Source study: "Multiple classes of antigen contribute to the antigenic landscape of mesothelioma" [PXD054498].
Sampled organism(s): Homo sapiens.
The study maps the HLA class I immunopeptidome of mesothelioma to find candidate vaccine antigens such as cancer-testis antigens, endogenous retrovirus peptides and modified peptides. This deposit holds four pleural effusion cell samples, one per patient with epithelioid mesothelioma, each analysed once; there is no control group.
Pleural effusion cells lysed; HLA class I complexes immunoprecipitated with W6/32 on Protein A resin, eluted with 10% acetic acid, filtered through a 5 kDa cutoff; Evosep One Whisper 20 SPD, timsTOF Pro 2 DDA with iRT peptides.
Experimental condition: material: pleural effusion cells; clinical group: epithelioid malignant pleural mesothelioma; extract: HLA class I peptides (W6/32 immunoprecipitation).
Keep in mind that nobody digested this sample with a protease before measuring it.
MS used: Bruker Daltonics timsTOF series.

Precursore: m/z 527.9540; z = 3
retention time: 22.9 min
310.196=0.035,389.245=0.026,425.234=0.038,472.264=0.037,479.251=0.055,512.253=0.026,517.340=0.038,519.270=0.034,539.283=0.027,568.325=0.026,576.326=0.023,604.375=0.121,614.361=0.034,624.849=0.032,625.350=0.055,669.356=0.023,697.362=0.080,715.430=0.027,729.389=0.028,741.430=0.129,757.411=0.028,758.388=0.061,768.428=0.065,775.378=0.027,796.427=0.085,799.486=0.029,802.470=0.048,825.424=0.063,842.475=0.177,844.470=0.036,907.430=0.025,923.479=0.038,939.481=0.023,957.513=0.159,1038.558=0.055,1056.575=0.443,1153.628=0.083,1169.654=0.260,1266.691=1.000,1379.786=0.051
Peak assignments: y3 389.245; y4 517.340; y5 604.375; y6 741.430; y7 842.475; y8 957.513; y8^2 479.251; y9 1056.575; y10 1169.654; y11 1266.691; y12 1379.786; b6 625.350; y8-18 939.481; y9-18 1038.558; y10-18^2 576.326; y11-18^2 624.849; int PLVD 425.234
Best match: DSLPLVDTHSKRTL
Assignment confidence: very high
Theoretical neutral mass: 1580.8522 Da
Precursor mass error: -7.6 ppm
Explained intensity: 73%
Bond coverage: 10 of 13
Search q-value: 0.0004
Organism: Homo sapiens
Observed mass: 1580.840 Da
Residues whose order the peaks leave open: D1-S2, R12-L14